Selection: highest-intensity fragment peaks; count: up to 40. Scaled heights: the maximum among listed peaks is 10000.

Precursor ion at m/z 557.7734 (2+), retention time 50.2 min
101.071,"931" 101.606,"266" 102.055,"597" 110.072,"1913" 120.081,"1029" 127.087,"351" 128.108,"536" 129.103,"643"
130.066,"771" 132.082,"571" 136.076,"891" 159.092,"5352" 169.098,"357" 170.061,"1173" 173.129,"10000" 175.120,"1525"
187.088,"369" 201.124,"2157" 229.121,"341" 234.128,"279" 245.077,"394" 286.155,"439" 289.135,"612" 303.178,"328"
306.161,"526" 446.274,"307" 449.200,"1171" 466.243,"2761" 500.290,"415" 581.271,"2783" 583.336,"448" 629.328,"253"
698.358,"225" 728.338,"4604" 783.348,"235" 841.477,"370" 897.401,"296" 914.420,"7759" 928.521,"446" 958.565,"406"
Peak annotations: 175.120 y1; 303.178 y2; 466.243 y3; 581.271 y4; 728.338 y5; 914.420 y6; 201.124 b2; 286.155 y2-NH3; 897.401 y6-NH3; 449.200 y6-NH3 2+; 173.129 a2; 101.071 immonium Q; 120.081 immonium F; 136.076 immonium Y; 159.092 immonium W
Peptide: TVWFDYQR (confident)
Monoisotopic mass: 1113.5243 Da; Precursor error: +7.1 ppm; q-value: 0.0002; From protein: Small ribosomal subunit protein mS42 (RSM26, P47141); Location: 36-43; Protein's organism: Saccharomyces cerevisiae

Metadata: The biological source of the sample is Saccharomyces cerevisiae. The study screens AMPylated (and phosphorylated) proteins in yeast mitochondria from wild-type cells and cells lacking the SelO-family AMPylase Fmp40. Percoll-purified mitochondria from both strains were analysed label-free, alongside Trx3-myc pull-downs from both backgrounds. A role for Atp16 serine 29 modification in ATP synthase coupling was then tested with point mutants. Recorded for this sample: material: mitochondria; genotype: fmp40 deletion; method: Orbitrap Exploris 480, DDA positive mode. Digested with trypsin. Fragmented using HCD.